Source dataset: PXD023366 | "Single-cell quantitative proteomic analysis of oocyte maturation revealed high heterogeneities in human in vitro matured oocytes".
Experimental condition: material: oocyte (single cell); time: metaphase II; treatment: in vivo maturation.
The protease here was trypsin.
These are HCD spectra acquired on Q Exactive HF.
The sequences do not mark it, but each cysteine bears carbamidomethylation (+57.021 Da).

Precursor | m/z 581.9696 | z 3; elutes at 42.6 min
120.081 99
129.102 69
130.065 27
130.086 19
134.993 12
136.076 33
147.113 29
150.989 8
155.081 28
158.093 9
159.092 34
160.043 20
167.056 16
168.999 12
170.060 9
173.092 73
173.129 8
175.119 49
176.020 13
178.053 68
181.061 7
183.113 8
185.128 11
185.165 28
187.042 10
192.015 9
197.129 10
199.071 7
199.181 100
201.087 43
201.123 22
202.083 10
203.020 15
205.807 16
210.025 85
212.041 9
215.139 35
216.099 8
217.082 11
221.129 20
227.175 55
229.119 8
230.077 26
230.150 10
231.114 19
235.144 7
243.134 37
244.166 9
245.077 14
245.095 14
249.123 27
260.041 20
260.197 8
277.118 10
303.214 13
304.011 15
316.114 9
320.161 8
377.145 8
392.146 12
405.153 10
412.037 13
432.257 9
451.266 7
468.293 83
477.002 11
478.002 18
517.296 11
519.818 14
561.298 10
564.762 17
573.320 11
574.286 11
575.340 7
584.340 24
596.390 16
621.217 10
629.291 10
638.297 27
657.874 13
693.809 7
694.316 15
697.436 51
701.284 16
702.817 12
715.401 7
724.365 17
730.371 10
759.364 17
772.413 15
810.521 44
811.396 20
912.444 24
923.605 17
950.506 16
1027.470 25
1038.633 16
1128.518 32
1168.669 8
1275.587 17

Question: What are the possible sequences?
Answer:
#1 AEDNFEDIITKPPVR (confidence 0.99)

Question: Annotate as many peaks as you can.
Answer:
mz,ion
175.119,y1
468.293,y4
596.390,y5
697.436,y6
810.521,y7
923.605,y8
1038.633,y9
519.818,y9(2+)
584.340,y10(2+)
657.874,y11(2+)
772.413,y13(2+)
201.087,b2
316.114,b3
158.093,y1-17
451.266,y4-17
575.340,y10-18(2+)
173.092,a2
377.145,internal-DNF
392.146,internal-FED
120.081,imm. F
Another precursor seems to contribute: LLLEFTDTSYEEKR, charge 3, m/z 581.96; its peaks: b2 227.175, y2 303.214, y3 432.257, y4 561.298, y5 724.365, y6 811.396, y7 912.444, y8 1027.470, y9 1128.518, y10 1275.587